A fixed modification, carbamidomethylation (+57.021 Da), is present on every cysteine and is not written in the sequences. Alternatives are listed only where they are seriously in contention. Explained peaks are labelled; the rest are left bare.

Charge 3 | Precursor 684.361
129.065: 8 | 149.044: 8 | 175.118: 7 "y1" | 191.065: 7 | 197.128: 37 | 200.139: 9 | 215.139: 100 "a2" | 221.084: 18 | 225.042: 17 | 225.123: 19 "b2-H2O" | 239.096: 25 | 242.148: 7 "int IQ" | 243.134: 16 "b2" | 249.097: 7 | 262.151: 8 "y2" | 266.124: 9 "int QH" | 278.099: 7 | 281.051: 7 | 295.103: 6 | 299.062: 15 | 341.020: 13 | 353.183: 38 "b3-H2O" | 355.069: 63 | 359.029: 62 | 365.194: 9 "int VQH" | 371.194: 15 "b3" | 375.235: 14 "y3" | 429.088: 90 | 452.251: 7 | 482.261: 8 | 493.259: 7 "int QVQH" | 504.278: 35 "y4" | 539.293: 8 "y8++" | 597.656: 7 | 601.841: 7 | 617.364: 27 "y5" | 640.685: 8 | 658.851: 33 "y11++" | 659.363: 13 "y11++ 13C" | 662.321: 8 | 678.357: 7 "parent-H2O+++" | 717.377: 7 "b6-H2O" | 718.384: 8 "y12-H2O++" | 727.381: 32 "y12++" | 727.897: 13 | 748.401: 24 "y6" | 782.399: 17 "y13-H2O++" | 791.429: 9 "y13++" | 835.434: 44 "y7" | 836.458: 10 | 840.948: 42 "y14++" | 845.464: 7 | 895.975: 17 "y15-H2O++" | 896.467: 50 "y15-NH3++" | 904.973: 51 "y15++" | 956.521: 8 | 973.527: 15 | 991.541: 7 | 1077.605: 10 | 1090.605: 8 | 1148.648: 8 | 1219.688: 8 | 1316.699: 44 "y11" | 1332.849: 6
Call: EIQVQHPAAK(+114.04)SMIEISR - confident
Modifications: a diglycine remnant of ubiquitin on K10
Chemical formula: C87H147N27O28S
Share of listed intensity explained: 57%
Protein's organism: Homo sapiens
Neutral mass: 2050.061 Da
Order not fixed by the main ion series: E1-I2, P7-A9

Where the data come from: Derived from Homo sapiens. Protein digestion was performed with trypsin. Frag. method: HCD.